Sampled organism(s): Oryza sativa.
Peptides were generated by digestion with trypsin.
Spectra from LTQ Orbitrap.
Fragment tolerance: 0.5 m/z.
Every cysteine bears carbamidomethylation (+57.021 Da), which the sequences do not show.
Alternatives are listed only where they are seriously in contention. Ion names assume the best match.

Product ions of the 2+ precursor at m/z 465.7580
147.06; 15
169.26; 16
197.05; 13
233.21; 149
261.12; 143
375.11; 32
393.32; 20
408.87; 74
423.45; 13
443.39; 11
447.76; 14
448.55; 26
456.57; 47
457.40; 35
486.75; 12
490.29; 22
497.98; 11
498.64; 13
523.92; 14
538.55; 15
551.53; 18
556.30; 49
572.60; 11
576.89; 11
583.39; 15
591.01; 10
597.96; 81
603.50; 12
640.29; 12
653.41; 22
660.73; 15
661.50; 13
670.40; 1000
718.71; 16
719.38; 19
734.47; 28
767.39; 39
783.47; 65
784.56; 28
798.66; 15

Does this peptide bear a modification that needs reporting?
Negative.

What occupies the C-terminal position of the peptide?
Lysine, symbol K.

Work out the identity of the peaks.
y5	670.40
a2	233.21
b2	261.12
y6	783.47
y4	556.30
b6-NH3	767.39
b3	375.11
y5-NH3	653.41

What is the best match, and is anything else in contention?
1. FLNYFVK 0.99

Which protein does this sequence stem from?
Apoptosis inhibitor 5-like protein API5 (API5, Q6Z6S1), residues 270 to 276.